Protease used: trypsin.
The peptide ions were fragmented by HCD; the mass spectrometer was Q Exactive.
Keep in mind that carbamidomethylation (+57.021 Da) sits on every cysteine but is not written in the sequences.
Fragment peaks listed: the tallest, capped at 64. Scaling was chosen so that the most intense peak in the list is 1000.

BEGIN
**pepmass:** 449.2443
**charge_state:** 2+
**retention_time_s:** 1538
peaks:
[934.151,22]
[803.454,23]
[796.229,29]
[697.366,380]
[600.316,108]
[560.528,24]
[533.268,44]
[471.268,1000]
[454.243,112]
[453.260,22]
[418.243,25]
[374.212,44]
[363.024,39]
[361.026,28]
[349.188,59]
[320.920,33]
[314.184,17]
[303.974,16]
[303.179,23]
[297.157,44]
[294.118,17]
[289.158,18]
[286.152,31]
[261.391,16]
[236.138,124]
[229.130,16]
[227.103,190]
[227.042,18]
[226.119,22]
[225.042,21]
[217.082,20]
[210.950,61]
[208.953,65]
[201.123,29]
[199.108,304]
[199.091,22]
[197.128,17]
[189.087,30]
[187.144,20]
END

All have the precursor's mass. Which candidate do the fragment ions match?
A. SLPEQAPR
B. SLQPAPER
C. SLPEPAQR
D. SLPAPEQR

C

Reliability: 99%
Fragment annotation: 303.18 y2, 374.21 y3, 471.27 y4, 236.14 y4^2+, 600.32 y5, 697.37 y6, 349.19 y6^2+, 201.12 b2, 286.15 y2-NH3, 453.26 y4-H2O, 454.24 y4-NH3, 199.11 int PE-CO, 227.10 int PE, 297.16 int PAQ